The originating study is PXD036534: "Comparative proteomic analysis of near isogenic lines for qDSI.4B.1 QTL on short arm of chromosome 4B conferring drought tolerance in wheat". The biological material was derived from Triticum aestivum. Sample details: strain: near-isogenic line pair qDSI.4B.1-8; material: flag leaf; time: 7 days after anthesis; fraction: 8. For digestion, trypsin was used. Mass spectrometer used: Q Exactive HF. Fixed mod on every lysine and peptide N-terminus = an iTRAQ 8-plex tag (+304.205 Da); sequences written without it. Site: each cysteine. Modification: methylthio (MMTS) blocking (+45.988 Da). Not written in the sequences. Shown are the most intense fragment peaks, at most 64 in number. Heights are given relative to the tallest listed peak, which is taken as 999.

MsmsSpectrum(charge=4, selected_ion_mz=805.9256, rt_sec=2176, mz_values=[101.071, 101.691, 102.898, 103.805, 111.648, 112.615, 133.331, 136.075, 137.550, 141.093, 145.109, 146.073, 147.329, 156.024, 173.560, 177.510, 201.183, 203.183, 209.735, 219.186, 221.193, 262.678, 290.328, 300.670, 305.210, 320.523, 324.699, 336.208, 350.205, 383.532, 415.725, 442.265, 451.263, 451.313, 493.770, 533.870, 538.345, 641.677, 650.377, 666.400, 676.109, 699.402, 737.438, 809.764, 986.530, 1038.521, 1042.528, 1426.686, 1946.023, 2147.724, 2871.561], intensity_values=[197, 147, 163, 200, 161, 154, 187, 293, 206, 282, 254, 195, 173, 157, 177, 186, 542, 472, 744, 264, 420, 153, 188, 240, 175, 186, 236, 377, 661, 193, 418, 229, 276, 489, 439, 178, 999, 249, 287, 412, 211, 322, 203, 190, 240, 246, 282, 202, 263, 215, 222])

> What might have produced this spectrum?
HTGVMVGMGQKDAYVGDEAQSK [almost certain, 99%]

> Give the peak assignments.
imm. Q = 101.07; imm. Y = 136.08; b3++ = 300.67; whole tag = 305.21; y3-H2O++ = 324.70; b4++ = 350.21; b5++ = 415.73; b1 = 442.27; y1 = 451.31; b7++ = 493.77; y2 = 538.35; y3 = 666.40; b4 = 699.40; y4 = 737.44; b7 = 986.53; y7 = 1038.52; b14++ = 1042.53

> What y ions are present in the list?
y1, y2, y3, y4 and y7.